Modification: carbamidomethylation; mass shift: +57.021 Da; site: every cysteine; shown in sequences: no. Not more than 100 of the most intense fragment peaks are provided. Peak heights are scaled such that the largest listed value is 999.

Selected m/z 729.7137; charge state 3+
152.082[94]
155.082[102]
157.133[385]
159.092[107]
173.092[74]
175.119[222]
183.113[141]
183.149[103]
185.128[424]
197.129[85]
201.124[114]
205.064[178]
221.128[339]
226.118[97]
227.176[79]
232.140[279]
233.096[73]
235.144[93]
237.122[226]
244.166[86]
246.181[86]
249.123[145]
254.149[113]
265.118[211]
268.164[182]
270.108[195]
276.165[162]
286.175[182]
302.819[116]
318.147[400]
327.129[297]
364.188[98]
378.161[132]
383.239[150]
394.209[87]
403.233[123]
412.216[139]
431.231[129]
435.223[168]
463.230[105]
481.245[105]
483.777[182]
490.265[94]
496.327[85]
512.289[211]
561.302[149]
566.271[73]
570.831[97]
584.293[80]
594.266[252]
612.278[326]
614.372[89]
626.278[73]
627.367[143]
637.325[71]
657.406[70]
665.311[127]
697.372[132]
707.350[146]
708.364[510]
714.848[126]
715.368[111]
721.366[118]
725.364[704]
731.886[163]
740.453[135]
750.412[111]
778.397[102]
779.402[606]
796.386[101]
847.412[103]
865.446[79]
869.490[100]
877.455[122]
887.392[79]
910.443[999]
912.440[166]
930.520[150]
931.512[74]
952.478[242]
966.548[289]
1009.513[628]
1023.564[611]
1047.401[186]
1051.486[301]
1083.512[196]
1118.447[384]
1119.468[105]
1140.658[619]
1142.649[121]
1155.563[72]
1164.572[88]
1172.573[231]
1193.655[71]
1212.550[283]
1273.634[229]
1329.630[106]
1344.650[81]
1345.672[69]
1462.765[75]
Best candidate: (ac)-HTVTMIPGDGIGPELMLHVK (prob. 0.70)
Labelled peaks:
725.364  b(6)
1023.564  y(9)
612.278  b(5)
1051.486  b(10)
327.129  internal PGDG
966.548  y(8)
594.266  b(5)-H2O
512.289  y(9)²⁺
270.108  internal PGD
483.777  y(8)²⁺
268.164  internal IPG
731.886  y(14)²⁺
383.239  y(3)
707.350  b(6)-H2O
627.367  y(5)
740.453  y(6)
697.372  a(6)
721.366  internal PELMLH
463.230  b(4)-H2O
481.245  b(4)
869.490  y(7)
152.082  a(1)
1164.572  b(11)
246.181  y(2)
496.327  y(4)
1462.765  y(14)
1193.655  y(11)

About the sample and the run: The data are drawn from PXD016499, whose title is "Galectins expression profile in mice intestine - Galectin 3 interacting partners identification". Derived from Mus musculus. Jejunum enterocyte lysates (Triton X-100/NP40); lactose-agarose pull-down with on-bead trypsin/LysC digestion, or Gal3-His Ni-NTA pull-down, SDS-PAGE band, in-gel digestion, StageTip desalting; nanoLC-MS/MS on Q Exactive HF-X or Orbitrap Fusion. Sample conditions: strain: C57BL/6; material: jejunum enterocytes. Enzyme: trypsin. Peptide fragmentation: HCD.